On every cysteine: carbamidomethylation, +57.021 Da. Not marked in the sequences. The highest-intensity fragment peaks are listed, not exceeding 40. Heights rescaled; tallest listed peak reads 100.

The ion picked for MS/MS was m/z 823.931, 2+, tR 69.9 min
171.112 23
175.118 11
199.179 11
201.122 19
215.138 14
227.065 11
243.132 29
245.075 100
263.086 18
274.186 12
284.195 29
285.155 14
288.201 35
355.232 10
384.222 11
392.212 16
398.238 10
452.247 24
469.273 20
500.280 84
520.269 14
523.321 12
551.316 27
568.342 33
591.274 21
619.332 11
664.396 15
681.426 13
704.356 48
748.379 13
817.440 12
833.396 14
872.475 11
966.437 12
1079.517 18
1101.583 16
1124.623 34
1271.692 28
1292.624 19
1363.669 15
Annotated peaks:
* 263.09 = y2 +ED
* 966.44 = y8
* 1079.52 = y9 +L
* 1292.62 = y11 +NV
* 1363.67 = y12 +A
* 171.11 = b2 +VA
* 284.20 = b3 +I
* 355.23 = b4 +A
* 469.27 = b5 +N
* 568.34 = b6 +V
* 681.43 = b7 +L
* 1124.62 = b11
* 1271.69 = b12 +F
* 245.08 = y2-H2O
* 452.25 = b5-NH3
* 551.32 = b6-NH3
* 664.40 = b7-NH3
* 215.14 = int IE-CO
* 243.13 = int IE
* 285.16 = int ANV
* 398.24 = int IANV
Top candidate: VAIANVLKEEGFIED, 0.99
Calculated monoisotopic mass: 1645.8563 Da
Matched intensity: 57%
Neutral mass: 1645.847 Da
Specificity: one end was not made by the enzyme

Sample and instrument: Cleavage enzyme: trypsin. Tandem mass spectra were obtained on Orbitrap Fusion Lumos by means of HCD fragmentation.